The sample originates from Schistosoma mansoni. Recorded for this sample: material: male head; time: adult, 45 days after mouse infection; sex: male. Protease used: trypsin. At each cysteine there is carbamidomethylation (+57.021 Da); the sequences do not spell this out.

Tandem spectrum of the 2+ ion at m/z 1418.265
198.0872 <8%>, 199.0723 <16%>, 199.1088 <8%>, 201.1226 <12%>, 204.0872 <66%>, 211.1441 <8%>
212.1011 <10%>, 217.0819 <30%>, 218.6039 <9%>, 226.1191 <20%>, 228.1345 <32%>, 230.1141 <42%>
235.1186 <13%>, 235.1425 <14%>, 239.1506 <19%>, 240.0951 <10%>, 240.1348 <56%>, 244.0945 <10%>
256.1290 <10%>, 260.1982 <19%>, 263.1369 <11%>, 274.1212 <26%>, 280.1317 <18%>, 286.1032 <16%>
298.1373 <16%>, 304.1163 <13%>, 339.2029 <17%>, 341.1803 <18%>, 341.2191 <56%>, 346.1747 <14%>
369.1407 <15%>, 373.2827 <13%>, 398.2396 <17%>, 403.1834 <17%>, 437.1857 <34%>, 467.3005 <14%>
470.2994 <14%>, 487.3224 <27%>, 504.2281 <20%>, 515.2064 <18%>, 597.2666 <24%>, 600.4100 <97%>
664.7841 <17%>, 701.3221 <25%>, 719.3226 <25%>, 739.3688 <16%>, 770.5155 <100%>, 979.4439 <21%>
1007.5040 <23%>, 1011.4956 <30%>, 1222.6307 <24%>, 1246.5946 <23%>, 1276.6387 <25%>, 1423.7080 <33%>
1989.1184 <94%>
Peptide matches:
1. SVSESTQKPIQYYNNNLVGILNLLK, 0.90
Formula: C127H207N33O40; Intensity explained: 40%; From protein: UDP-glucose 4-epimerase (G4VEM1); Position in protein: 91-115; Protein's organism: Schistosoma mansoni; Precursor neutral mass: 2834.515 Da
Ion assignments:
198.0872 <8%> "unassigned", 199.0723 <16%> "unassigned", 199.1088 <8%> "unassigned", 201.1226 <12%> "unassigned", 204.0872 <66%> "unassigned", 211.1441 <8%> "unassigned"
212.1011 <10%> "unassigned", 217.0819 <30%> "unassigned", 218.6039 <9%> "unassigned", 226.1191 <20%> "unassigned", 228.1345 <32%> "unassigned", 230.1141 <42%> "unassigned"
235.1186 <13%> "unassigned", 235.1425 <14%> "unassigned", 239.1506 <19%> "unassigned", 240.0951 <10%> "unassigned", 240.1348 <56%> "unassigned", 244.0945 <10%> "unassigned"
256.1290 <10%> "b3-H2O", 260.1982 <19%> "y2", 263.1369 <11%> "unassigned", 274.1212 <26%> "unassigned", 280.1317 <18%> "unassigned", 286.1032 <16%> "internal-SES-H2O"
298.1373 <16%> "unassigned", 304.1163 <13%> "internal-SES", 339.2029 <17%> "internal-PIQ", 341.1803 <18%> "unassigned", 341.2191 <56%> "internal-ILN", 346.1747 <14%> "unassigned"
369.1407 <15%> "unassigned", 373.2827 <13%> "y3", 398.2396 <17%> "internal-GILN", 403.1834 <17%> "b4", 437.1857 <34%> "unassigned", 467.3005 <14%> "internal-QKPI"
470.2994 <14%> "y4-NH3", 487.3224 <27%> "y4", 504.2281 <20%> "unassigned", 515.2064 <18%> "unassigned", 597.2666 <24%> "unassigned", 600.4100 <97%> "y5"
664.7841 <17%> "unassigned", 701.3221 <25%> "unassigned", 719.3226 <25%> "b7", 739.3688 <16%> "unassigned", 770.5155 <100%> "y7", 979.4439 <21%> "unassigned"
1007.5040 <23%> "unassigned", 1011.4956 <30%> "unassigned", 1222.6307 <24%> "unassigned", 1246.5946 <23%> "unassigned", 1276.6387 <25%> "unassigned", 1423.7080 <33%> "unassigned"
1989.1184 <94%> "y17"